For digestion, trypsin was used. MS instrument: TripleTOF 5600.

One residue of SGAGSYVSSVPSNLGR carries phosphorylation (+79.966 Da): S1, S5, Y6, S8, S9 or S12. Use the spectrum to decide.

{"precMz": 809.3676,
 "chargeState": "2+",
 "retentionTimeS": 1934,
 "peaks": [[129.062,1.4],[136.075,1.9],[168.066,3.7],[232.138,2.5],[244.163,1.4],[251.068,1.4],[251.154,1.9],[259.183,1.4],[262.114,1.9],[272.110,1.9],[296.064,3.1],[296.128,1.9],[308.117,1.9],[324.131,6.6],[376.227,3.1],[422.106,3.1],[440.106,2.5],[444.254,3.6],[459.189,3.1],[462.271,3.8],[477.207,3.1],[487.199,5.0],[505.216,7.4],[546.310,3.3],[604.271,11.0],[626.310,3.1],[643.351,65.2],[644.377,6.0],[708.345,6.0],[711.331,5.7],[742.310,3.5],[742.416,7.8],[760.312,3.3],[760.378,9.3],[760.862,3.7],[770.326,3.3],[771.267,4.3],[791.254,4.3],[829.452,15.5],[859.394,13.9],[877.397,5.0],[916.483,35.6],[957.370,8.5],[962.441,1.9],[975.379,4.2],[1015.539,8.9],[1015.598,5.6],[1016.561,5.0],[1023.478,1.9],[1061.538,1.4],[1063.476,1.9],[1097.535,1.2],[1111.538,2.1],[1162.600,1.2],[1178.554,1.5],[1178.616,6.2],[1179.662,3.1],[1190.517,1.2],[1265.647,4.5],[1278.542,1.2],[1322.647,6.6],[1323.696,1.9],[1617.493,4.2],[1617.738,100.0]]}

Localization to S1 is in line with b3 at 296.064 and y12 at 1265.647; localization to S5 is not. The ion evidence from b3 at 296.064, y11 at 1178.616 and y12 at 1265.647 matches a modified S1 and not a modification on Y6. Compatible with y9 at 916.483, y11 at 1178.616 and y12 at 1265.647: S1. Not compatible: S8. The position is S1, as in S[Phospho]GAGSYVSSVPSNLGR.

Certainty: 0.99
Interpreted peaks: 643.35 y6, 916.48 y9, 829.45 y8, 604.27 b7-H3PO4, 760.38 prec-H3PO4^2, 957.37 b10-H2O, 742.42 y7, 1178.62 y11, 877.40 b10-H3PO4, 1265.65 y12, 771.27 b8-H2O, 975.38 b10, 296.06 b3, 422.11 b5-H2O, 232.14 y2, 136.08 imm. Y